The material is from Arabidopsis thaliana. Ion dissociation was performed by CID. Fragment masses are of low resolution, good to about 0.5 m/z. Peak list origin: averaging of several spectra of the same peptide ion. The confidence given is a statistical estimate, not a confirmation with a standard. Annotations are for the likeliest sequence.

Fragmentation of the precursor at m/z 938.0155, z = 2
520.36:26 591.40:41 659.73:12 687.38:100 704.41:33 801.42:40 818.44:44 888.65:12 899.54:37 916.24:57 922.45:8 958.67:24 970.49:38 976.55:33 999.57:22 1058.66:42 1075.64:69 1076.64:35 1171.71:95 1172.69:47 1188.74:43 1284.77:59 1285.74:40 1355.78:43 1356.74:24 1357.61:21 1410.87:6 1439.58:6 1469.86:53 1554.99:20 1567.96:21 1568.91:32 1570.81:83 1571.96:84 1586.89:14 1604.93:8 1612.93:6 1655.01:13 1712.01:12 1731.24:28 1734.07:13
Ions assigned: 687.38 = y6+ | 899.54 = y8+ | 970.49 = y9+ | 1171.71 = y11+ | 1284.77 = y12+ | 1355.78 = y13+ | 1469.86 = y14+ | 520.36 = b2+ | 591.40 = b3+ | 704.41 = b4+ | 818.44 = b5+ | 976.55 = b7+ | 1075.64 = b8+ | 1188.74 = b9+ | 801.42 = b5-NH3+ | 888.65 = b6-NH3+ | 958.67 = b7-H2O+ | 1058.66 = b8-NH3+ | 1586.89 = b13-NH3+ | 1076.64 = b8+ M+1 | 1172.69 = y11+ M+1 | 1285.74 = y12+ M+1
Peptide candidates:
1. [iTRAQ8plex]-TNALNSAVLGETQPR, 0.99
Modifications: an iTRAQ 8-plex tag on the N-terminus; Molecular formula: C72[13C]7H135N24[15N]O27; Backbone bonds with an ion: 9 of 14; From protein: Clustered mitochondria protein (FMT, F4J5S1); Location: 1292-1306; Species: Arabidopsis thaliana; Order not shown by the fragments: G10-R15